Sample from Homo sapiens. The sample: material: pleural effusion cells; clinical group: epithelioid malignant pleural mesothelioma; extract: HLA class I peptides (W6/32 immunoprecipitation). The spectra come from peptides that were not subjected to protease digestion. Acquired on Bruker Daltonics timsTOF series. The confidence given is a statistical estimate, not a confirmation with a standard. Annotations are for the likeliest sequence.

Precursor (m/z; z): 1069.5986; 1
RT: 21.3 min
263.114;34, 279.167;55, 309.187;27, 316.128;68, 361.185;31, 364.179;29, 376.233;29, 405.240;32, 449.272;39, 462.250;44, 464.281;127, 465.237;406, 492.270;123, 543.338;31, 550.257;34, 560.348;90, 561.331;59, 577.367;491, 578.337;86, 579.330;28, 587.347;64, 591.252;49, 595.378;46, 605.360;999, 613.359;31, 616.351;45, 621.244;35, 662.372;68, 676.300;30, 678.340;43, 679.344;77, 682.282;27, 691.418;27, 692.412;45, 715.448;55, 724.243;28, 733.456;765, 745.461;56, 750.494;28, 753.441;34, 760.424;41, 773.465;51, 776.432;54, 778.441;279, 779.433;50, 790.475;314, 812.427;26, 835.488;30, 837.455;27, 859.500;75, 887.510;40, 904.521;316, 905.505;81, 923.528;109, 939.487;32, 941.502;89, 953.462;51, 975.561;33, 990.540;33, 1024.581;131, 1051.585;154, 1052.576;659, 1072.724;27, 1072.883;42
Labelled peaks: {"465.24": "y4+", "691.42": "y6+", "778.44": "y7+", "941.50": "y8+", "492.27": "b4+", "605.36": "b5+", "733.46": "b6+", "790.48": "b7+", "904.52": "b8+", "760.42": "y7-H2O+", "587.35": "b5-H2O+", "715.45": "b6-H2O+", "464.28": "a4+", "577.37": "a5+", "1051.59": "precursor-H2O+", "1052.58": "precursor-NH3+", "364.18": "YSL internal", "779.43": "y7+ isotope"}
Top candidate: KYSLIKGNF, firm, 99%
Monoisotopic mass: 1068.5968 Da; Error: -5.1 ppm; Share of listed intensity explained: 70%; Backbone bonds with an ion: 8 of 8; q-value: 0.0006; Source protein: Protein S100-A8 (S100A8, P05109); Species: Homo sapiens; Residues whose order the peaks leave open: none